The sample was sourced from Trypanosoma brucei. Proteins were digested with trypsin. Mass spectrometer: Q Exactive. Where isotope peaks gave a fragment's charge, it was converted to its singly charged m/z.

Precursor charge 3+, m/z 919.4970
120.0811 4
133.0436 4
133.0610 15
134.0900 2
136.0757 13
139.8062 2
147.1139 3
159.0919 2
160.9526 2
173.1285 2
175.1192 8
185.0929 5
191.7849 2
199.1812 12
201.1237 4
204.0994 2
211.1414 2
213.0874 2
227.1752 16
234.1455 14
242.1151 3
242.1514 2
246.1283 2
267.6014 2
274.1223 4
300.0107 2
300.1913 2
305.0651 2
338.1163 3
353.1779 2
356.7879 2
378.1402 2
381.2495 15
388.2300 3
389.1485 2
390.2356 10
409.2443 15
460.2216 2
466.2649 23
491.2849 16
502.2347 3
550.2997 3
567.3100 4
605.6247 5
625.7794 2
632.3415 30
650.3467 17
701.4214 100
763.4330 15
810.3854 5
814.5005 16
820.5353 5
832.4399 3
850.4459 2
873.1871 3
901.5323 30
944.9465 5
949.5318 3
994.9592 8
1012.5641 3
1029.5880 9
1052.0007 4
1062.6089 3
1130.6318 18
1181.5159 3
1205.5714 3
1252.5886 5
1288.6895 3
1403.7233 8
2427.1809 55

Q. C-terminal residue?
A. It is lysine (K).

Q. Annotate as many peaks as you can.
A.
immonium C(cam): 133.0436
y1: 147.1139
int(IS-CO): 173.1285
int(LL-CO): 199.1812
int(IS): 201.1237
int(LP): 211.1414
int(LL): 227.1752
y2: 234.1455
int(LC(cam)-CO): 246.1283
int(LC(cam)): 274.1223
int(ISV): 300.1913
a4: 381.2495
int(C(cam)LD): 389.1485
y4: 390.2356
b4: 409.2443
int(SVLC(cam)): 460.2216
b5: 466.2649
y5: 491.2849
int(LC(cam)LD): 502.2347
b6: 567.3100
b7-H2O: 650.3467
y7: 701.4214
b8-H2O: 763.4330
y8: 814.5005
y9: 901.5323
b10-H2O: 949.5318
y10-NH3: 1012.5641
y10: 1029.5880
b11-H2O: 1062.6089
y11: 1130.6318
y13: 1288.6895
y14: 1403.7233

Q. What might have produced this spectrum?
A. (pyro)-QALLGTTISVLC(cam)LDGTTQSLPLTGVSK
Reliability: 99%

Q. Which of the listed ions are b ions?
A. b4, b5 and b6.

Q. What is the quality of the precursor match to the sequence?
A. The m/z calculates to 919.4965, so the error is +0.5 ppm.

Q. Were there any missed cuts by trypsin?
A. No site was missed.

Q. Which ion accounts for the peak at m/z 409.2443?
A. It is b4 at m/z 409.2443: the first 4 residues (QALL), charge 1+.